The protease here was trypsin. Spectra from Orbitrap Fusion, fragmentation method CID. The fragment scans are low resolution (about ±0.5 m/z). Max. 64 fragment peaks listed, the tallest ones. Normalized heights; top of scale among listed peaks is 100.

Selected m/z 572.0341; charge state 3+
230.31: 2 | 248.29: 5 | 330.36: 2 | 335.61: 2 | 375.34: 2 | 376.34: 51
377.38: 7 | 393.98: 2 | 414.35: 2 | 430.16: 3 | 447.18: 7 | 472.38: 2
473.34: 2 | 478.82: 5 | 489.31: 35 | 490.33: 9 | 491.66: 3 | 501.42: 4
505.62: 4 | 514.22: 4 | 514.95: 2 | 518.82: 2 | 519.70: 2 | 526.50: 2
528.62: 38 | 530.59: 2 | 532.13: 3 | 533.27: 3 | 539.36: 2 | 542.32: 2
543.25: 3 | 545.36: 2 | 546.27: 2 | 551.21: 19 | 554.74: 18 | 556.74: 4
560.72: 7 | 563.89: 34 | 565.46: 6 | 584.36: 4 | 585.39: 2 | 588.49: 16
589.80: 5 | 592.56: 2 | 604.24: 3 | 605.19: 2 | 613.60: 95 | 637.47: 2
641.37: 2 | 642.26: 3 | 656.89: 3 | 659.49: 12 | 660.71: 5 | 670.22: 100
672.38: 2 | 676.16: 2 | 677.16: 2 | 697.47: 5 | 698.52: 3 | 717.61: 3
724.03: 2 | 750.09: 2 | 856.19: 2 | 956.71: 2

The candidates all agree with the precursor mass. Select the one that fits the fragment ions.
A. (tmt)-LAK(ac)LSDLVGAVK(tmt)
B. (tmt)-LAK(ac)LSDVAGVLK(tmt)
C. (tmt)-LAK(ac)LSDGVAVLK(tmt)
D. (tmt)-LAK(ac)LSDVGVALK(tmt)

Option C. Matched b and y ions by option: 8 for A, 10 for B, 15 for C and 12 for D.

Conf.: high, 99%
Annotated peaks:
- y1+, 376.34
- y1+ iso1, 377.38
- b7++, 478.82
- y2+, 489.31
- y2+ iso1, 490.33
- b8++, 528.62
- b9-H2O++, 554.74
- b9++, 563.89
- b3+, 584.36
- y3+, 588.49
- b10++, 613.60
- y4+, 659.49
- b11++, 670.22
- b4+, 697.47
- b4+ iso1, 698.52